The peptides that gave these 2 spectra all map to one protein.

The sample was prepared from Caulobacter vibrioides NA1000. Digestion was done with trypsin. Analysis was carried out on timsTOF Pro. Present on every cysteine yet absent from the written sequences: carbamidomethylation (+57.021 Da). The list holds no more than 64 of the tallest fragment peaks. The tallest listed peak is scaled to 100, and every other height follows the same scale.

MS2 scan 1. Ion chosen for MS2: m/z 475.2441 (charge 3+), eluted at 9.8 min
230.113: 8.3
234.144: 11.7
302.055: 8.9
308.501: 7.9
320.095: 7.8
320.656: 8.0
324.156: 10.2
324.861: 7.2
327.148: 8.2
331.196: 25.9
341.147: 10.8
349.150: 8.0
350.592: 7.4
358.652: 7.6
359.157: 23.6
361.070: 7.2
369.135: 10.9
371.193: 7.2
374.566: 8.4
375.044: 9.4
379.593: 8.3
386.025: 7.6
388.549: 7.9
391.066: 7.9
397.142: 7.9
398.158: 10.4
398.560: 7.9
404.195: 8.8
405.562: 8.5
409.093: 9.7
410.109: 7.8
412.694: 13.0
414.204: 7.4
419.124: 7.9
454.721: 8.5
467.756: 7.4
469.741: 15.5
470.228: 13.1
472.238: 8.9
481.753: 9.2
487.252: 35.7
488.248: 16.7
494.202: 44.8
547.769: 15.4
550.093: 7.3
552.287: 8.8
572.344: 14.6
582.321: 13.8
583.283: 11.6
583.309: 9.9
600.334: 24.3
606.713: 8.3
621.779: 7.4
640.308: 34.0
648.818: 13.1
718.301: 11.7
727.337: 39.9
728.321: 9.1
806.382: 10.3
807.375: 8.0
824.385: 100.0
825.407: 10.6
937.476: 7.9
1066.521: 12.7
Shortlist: {"KTQEIPSGHDPSK": "almost certain, 99%"}
Fragment assignments: 230.113 [internal TQ]; 234.144 [y2]; 320.656 [y6++]; 331.196 [y3]; 341.147 [internal TQE-H2O]; 359.157 [internal TQE]; 371.193 [internal QEI]; 412.694 [y8++]; 470.228 [b4-NH3]; 472.238 [internal TQEI]; 487.252 [b4]; 494.202 [internal PSGHD]; 582.321 [b5-H2O]; 583.283 [y5]; 583.309 [b5-NH3]; 600.334 [b5]; 640.308 [y6]; 727.337 [y7]; 806.382 [y8-H2O]; 807.375 [y8-NH3]; 824.385 [y8]; 937.476 [y9]; 1066.521 [y10]

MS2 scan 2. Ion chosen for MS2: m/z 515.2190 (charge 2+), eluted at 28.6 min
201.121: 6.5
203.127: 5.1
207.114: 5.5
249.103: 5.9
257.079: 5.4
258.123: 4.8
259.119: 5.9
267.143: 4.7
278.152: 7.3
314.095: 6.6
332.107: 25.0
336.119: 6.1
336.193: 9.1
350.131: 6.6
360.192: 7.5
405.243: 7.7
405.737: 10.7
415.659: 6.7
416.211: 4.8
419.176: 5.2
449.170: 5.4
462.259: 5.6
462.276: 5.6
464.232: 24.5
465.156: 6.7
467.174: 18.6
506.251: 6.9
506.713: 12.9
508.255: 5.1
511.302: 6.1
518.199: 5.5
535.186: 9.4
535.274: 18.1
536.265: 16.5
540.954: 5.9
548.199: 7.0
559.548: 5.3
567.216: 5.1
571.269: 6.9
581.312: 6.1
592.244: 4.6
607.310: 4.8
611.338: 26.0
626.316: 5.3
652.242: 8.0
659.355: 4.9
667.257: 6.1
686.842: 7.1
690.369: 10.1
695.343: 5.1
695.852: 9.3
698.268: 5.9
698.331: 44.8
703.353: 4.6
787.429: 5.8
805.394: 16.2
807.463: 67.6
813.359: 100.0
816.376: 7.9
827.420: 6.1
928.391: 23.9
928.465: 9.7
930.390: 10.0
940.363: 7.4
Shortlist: {"TDDYAWMK": "almost certain, 99%"}
Fragment assignments: 278.152 [y2]; 314.095 [b3-H2O]; 332.107 [b3]; 464.232 [y3]; 506.713 [p-NH3++]; 535.274 [y4]; 548.199 [b5-H2O]; 698.331 [y5]; 813.359 [y6]; 928.391 [y7]

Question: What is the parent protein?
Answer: Protease II PtrB (ptrB, A0A0H3C724).

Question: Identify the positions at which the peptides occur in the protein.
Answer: TDDYAWMK (58-65), KTQEIPSGHDPSK (447-459).

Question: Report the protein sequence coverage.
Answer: Coverage = 21/730 residues = 3%.